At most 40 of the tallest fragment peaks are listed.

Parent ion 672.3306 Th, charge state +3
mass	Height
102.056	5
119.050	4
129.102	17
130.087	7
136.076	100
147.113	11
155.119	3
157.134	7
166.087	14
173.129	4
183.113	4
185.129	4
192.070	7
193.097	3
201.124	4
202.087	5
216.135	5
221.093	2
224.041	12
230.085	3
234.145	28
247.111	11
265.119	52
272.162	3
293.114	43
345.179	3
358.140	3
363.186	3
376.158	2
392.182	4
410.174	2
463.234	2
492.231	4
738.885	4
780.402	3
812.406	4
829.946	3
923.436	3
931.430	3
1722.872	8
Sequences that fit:
#1 YEVM(ox)YIIRPNIDEESK	99%
Elemental formula: C89H139N21O30S; Calculated monoisotopic mass: 2013.9717 Da; Matched intensity: 78%; Backbone bonds with an ion: 8 of 15; From protein: Small ribosomal subunit protein bS6 (rpsF, P21468); Protein's organism: Bacillus subtilis; Order taken from the database: Y1-E2, Y5-R8, P9-D12
Ions assigned: 102.056 (imm E); 129.102 (y1-H2O); 130.087 (y1-NH3); 136.076 (imm Y); 147.113 (y1); 216.135 (y2-H2O); 234.145 (y2); 247.111 (int(VM(ox))); 265.119 (a2); 293.114 (b2); 345.179 (y3-H2O); 363.186 (y3); 392.182 (b3); 410.174 (int(VM(ox)Y)); 492.231 (y4); 738.885 (y12 2+); 780.402 (y13-CH4SO 2+); 812.406 (y13 2+); 931.430 (y8); 1722.872 (y14)

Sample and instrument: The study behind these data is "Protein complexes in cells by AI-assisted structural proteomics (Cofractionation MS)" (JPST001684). Taxon: Bacillus subtilis subsp. subtilis str. 168. Conditions of this sample: strain: 168. Protease used: trypsin. Spectrometer: Q Exactive.